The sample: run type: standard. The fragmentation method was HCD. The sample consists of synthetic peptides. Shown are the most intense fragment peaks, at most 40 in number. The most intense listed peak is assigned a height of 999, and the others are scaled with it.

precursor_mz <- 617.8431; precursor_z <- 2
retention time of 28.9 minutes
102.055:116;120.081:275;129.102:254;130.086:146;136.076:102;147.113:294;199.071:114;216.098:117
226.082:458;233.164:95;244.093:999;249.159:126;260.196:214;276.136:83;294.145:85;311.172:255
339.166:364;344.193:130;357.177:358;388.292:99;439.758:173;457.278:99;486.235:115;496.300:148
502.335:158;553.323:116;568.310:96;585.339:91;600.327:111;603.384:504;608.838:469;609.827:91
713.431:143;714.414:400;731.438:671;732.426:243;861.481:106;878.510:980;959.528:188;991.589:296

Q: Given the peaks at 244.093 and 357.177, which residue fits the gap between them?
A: The difference is 113.084, which corresponds to leucine or isoleucine (L/I), residue mass 113.084.

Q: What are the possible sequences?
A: ENLFQTNKLK
Match probability: 0.99

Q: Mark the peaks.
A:
y(1): 147.113
y(2): 260.196
y(3): 388.292
y(4): 502.335
y(5): 603.384
y(6): 731.438
y(7): 878.510
y(7)^2: 439.758
y(8): 991.589
y(8)^2: 496.300
y(9)^2: 553.323
b(2): 244.093
b(3): 357.177
y(1)-18: 129.102
y(1)-17: 130.086
y(6)-18: 713.431
y(6)-17: 714.414
y(7)-17: 861.481
b(2)-18: 226.082
b(3)-18: 339.166
b(4)-18: 486.235
a(1): 102.055
a(2): 216.098
precursor-18^2: 608.838
internal FQ: 276.136
internal TNK: 344.193
internal TNKL: 457.278
imm F: 120.081

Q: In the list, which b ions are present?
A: b2 and b3.